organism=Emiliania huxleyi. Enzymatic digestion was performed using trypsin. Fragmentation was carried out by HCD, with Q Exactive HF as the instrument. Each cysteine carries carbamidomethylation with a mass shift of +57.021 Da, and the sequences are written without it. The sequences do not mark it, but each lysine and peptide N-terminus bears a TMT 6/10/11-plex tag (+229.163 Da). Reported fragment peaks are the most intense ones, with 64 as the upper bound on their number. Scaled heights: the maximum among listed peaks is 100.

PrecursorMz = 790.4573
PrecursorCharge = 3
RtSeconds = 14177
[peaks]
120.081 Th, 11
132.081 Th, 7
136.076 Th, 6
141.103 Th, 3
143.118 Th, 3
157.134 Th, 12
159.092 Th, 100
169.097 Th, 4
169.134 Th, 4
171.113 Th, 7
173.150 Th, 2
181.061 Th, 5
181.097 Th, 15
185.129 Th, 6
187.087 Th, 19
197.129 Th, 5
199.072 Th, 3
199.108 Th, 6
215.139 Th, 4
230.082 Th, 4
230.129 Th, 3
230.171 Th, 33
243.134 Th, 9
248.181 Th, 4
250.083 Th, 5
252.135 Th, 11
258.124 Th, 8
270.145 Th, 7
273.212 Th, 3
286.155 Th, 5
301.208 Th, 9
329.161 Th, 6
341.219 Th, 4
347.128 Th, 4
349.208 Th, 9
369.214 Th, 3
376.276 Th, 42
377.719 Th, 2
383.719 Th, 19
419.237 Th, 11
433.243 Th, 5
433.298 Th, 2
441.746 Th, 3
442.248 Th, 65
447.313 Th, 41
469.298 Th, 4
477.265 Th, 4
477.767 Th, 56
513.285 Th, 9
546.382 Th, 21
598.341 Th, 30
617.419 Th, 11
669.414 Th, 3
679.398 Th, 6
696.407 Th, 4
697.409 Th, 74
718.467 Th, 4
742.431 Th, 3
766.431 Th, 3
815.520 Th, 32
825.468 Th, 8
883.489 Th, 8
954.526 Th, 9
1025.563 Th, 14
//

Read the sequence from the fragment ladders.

Neutral precursor mass: 2368.350 Da, from m/z 790.4573 at charge 3+.

y series from the C-terminal end, starting value H2O + H+ (19.018):
y1 376.276: +357.258 = K(+229.16)
y2 447.313: +71.037 = A
y3 546.382: +99.069 = V
y4 617.419: +71.037 = A
y5 718.467: +101.048 = T
y6 815.520: +97.053 = P
End of the y ladder to MH+: 1553.84 = an unread stretch

Reading the b ions from the N-terminus, with a proton (1.007) as the start:
b1 301.208: +300.201 = A with the terminal +229.16
b3 469.298: +168.090 = a gap that fits A + P (order open)
b4 598.341: +129.043 = E
b5 697.409: +99.068 = V
b6 883.489: +186.080 = W
b7 954.526: +71.037 = A
b8 1025.563: +71.037 = A

The complement of y 815.520 lies 529.28 from b 1025.563: an unread stretch

Combined: A[168.090 Da]EVWAA[529.28 Da]PTAVAK. These steps give only the mass of each gap.

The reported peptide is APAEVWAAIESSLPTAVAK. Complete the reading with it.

168.090 Da is PA, whose residues add up to 168.090.
529.28 Da is IESSL, whose residues add up to 529.275.
The whole peptide comes to 2368.341 Da, against 2368.350 measured.

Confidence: firm, 99%
Ion assignments:
376.276,y1 +K
447.313,y2 +A
546.382,y3 +V
617.419,y4 +A
718.467,y5 +T
815.520,y6 +P
301.208,b1 +A
469.298,b3 +PA
598.341,b4 +E
697.409,b5 +V
883.489,b6 +W
954.526,b7 +A
1025.563,b8 +A
679.398,b5-H2O
273.212,a1
669.414,a5
141.103,int(PA-CO)
143.118,int(AV-CO)
157.134,int(AI-CO)
169.097,int(PA)
171.113,int(AV)
181.097,int(PT-H2O)
185.129,int(AI)
199.108,int(PT)
215.139,int(IE-CO)
230.129,int(WA-CO)
243.134,int(IE)
252.135,int(PTA-H2O)
258.124,int(WA)
270.145,int(PTA)
286.155,int(VW)
329.161,int(WAA)
369.214,int(PTAV)
442.248,int(WAAI)
159.092,immonium W
230.171,intact tag